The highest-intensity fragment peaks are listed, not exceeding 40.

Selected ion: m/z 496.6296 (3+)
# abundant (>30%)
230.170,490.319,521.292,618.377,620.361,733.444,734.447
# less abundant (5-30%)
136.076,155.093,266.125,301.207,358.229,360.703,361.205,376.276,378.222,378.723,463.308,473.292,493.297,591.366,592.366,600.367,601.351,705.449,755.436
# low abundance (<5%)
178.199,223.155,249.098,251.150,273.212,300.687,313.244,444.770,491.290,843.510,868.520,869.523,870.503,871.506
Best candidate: (tmt)-AGYVLHQNK(tmt) [0.99]
Monoisotopic mass: 1486.8662 Da | Error: +0.5 ppm | Matched intensity: 83% | Bonds covered: 8 of 8 | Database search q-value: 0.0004 | Protein: Mannan-binding lectin serine protease 2 (Masp2, Q91WP0) | Location: 169-177 | Measured neutral mass: 1486.867 Da | Residues whose order the peaks leave open: none
Marked peaks: y1 376.276 | y2 490.319 | y3 618.377 | y4 755.436 | y4^2 378.222 | y5 868.520 | b1 301.207 | b2 358.229 | b3 521.292 | b4 620.361 | b5 733.444 | b6 870.503 | y2-NH3 473.292 | y3-H2O 600.367 | y3-NH3 601.351 | a1 273.212 | a3 493.297 | a4 592.366 | a5 705.449 | internal-LH-CO 223.155 | internal-LH 251.150 | internal-HQ 266.125 | immonium Y 136.076 | intact tag 230.170 | y5 isotope 869.523 | b6 isotope 871.506

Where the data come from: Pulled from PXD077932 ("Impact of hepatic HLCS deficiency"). The material is from Mus musculus. The sample: run type: fraction series; material: liver; genotype: Hlcs floxed; time: 24 h fasted; tmt mix: eGFP-injected control and iCre-injected Hlcs liver knockout; fraction: 9. Peptides were produced with trypsin as the protease. The mass spectrometer used was Orbitrap Fusion Lumos, with HCD as the fragmentation method.